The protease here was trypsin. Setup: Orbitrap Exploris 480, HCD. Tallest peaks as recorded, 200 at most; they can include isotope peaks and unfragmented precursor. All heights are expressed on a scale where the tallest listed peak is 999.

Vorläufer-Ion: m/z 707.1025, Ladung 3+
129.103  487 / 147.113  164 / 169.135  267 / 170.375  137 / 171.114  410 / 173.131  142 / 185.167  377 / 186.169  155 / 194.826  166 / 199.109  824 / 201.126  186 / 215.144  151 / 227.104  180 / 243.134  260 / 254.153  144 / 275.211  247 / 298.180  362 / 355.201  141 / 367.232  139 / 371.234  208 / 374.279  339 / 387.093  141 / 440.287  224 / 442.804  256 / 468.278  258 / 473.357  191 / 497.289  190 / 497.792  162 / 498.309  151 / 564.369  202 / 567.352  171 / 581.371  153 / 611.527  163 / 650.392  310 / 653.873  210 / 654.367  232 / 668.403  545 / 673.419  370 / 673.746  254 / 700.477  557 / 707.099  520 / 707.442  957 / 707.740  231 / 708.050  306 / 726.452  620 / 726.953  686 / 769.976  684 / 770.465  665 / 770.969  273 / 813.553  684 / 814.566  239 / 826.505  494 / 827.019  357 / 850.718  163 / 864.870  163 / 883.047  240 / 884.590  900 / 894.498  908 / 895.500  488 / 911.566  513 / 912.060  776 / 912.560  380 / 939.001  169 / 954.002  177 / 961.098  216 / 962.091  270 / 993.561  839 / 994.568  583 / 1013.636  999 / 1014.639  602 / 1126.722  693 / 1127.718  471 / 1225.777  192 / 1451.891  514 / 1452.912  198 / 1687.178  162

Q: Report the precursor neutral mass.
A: The calculation (m/z − 1.00728) × 3 returns 2118.286 Da.

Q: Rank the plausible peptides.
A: TPVGLISPEVLEALNLVVKK (fairly high); PTVGLISPEVLEALNLVVKK (very low)
The order of two neighbouring residues is in doubt.

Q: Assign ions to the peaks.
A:
ion	m/z
y1-18	129.103
y1	147.113
a2	171.114
internal IS-28	173.131
b2	199.109
internal IS	201.126
internal PE	227.104
internal LE	243.134
internal PVG	254.153
y2	275.211
b3	298.180
b4	355.201
internal GLIS	371.234
y3	374.279
a5	440.287
y8(2+)	442.804
b5	468.278
y4	473.357
y9-18(2+)	498.309
internal PVGLIS	567.352
b6	581.371
b7-18	650.392
b7	668.403
y19(3+)	673.419
y6	700.477
precursor(3+)	707.099
y13(2+)	726.452
y13(2+) iso1	726.953
y14(2+)	769.976
y7	813.553
y15(2+)	826.505
y16(2+)	883.047
y8	884.590
b9	894.498
b9 iso1	895.500
y17(2+)	911.566
y17(2+) iso1	912.060
y17(2+) iso2	912.560
y18(2+)	961.098
b10	993.561
b10 iso1	994.568
y9	1013.636
y9 iso1	1014.639
y10	1126.722
y10 iso1	1127.718
y11	1225.777
y13	1451.891